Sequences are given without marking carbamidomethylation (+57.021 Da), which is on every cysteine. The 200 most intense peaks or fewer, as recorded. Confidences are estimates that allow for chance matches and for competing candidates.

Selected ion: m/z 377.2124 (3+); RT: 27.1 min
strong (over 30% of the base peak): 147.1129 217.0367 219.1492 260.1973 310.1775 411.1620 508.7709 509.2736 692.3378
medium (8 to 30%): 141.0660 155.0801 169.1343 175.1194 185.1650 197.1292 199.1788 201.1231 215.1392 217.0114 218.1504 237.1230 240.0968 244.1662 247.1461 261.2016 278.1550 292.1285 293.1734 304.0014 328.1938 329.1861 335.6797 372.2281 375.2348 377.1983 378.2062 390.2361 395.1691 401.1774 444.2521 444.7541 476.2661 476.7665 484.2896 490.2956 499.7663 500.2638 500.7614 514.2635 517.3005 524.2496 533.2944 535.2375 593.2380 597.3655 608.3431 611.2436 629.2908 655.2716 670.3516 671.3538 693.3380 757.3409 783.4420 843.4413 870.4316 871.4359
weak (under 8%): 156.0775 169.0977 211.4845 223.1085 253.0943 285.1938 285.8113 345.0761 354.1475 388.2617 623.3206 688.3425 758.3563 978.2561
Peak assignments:
* 147.1129 = y1
* 260.1973 = y2
* 508.7709 = y8^2+
* 444.2521 = y7^2+
* 514.2635 = b4
* 261.2016 = y2 13C
* 215.1392 = a2
* 871.4359 = b7 13C
* 870.4316 = b7
* 499.7663 = y8-H2O^2+
* 401.1774 = int(ERD)
* 517.3005 = y4
* 444.7541 = y7^2+ 13C
* 388.2617 = y3
Top candidate: LERDVEQLK, 0.99
Modified residues: none | Formula: C48H84N14O17 | Calculated monoisotopic mass: 1128.6139 Da | Precursor mass error: +1.3 ppm | Intensity explained: 24% | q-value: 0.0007 | Protein match: Pleckstrin homology domain-containing family A member 7 (PLEKHA7, A0A3Q1LRZ5) | Location: 817-825 | Organism: Bos taurus | Precursor neutral mass: 1128.615 Da

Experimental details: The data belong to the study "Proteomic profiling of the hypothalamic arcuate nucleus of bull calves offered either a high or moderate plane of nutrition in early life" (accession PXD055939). This one is from Bos taurus. Sample details: material: hypothalamic arcuate nucleus. The proteins were cleaved with trypsin. Precursors were fragmented using HCD; instrument: Q Exactive HF.